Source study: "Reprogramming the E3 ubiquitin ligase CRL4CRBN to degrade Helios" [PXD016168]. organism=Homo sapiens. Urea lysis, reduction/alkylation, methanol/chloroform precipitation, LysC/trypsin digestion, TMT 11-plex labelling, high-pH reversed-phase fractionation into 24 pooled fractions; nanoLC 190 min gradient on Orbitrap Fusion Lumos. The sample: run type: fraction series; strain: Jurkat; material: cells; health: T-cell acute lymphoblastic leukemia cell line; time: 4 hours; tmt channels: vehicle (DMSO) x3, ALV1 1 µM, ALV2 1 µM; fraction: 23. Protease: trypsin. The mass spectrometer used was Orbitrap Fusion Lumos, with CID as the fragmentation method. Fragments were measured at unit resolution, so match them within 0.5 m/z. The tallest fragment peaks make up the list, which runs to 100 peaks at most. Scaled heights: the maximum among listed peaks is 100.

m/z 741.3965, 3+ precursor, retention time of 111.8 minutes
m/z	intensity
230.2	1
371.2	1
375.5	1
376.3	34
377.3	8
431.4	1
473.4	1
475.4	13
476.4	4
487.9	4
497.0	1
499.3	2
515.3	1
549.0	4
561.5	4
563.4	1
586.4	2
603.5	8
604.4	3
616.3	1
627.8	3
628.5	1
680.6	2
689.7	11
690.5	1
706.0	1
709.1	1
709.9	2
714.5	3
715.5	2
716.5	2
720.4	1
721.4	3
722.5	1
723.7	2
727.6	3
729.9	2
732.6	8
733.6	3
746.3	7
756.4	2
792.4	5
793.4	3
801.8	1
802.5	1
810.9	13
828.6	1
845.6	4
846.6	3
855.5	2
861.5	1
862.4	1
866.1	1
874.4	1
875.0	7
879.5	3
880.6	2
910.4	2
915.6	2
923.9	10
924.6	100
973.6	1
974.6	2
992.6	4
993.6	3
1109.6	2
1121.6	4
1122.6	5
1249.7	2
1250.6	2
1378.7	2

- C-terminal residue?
  K, that is, lysine.

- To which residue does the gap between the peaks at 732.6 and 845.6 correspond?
  It works out to 113.0, which fits leucine or isoleucine (L/I) (residue mass 113.1).

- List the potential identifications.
  1. [TMT6plex]-M[Oxidation]ADSAASLEQQLEQVK[TMT6plex] [very strong, 99%]

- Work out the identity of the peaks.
  y1 (376.3); y2 (475.4); b13^2 (810.9); b11^2 (689.7); b15^2 or y15^2 (923.9); y4 (732.6); y3 (603.5); b6 (792.4); y5 (845.6); b8 (992.6); b9 (1121.6); b9^2 (561.5); y2 isotope (476.4); b5 (721.4); b8 isotope (993.6); y4 isotope (733.6); y3 isotope (604.4); b7 (879.5); y5 isotope (846.6); y4-H2O (714.5); b7 isotope (880.6); b10 (1249.7); b5 isotope (722.5)

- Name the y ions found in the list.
  y1, y2, y3, y4 and y5.

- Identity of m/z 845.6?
  The signal at m/z 845.6 corresponds to y5, namely the last 5 residues (LEQVK), charge 1+.

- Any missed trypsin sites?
  Zero missed sites.

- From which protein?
  Golgin subfamily A member 3 (GOLGA3, Q08378), residues 687 to 702.